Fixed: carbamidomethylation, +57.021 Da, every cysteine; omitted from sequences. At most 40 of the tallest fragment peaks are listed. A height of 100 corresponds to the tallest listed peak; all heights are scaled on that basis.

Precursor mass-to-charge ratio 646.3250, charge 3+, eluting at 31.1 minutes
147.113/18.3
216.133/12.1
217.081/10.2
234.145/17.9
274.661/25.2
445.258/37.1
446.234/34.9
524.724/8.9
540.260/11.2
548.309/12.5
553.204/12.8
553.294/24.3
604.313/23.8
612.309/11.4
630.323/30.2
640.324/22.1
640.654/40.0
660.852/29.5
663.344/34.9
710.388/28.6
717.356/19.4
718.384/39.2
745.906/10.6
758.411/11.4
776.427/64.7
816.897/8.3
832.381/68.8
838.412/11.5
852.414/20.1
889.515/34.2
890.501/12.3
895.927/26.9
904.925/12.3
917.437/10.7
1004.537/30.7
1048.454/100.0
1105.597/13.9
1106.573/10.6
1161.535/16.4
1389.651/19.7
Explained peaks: y1 +K 147.113, y2 +S 234.145, y5 +RSA 548.309, y5++ 274.661, y6 +D 663.344, y7 +L 776.427, y8 +L 889.515, y8++ 445.258, y9 +D 1004.537, y10 +T 1105.597, y10++ 553.294, b4 446.234, b6 +PS 630.323, b7 +S 717.356, b8 +D 832.381, b10 +TD 1048.454, b10++ 524.724, b11 +L 1161.535, b13 +LD 1389.651, b15++ +RS 816.897, b16++ +A 852.414, b17++ +S 895.927, y2-H2O 216.133, y7-H2O 758.411, b6-H2O 612.309, parent-H2O+++ 640.324, parent-NH3+++ 640.654, internal-DT 217.081
Proposed peptide: RTTSPSSDTDLLDRSASK (0.99)
Molecular formula: C77H133N25O33
Calculated monoisotopic mass: 1935.9498 Da
Precursor error: +1.8 ppm
Bonds covered: 12 of 17
Stretches of unproven order: R1-S4, P5-S6, R14-S15

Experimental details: The analysed material came from Homo sapiens. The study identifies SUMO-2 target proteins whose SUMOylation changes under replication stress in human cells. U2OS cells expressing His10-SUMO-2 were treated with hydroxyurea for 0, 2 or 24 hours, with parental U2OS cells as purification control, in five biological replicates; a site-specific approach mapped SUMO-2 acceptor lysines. Recorded for this sample: strain: U2OS; treatment: hydroxyurea; time: 2 h; extract: His10-SUMO-2 conjugate purification (denaturing). The digestion used trypsin. Fragmentation by HCD.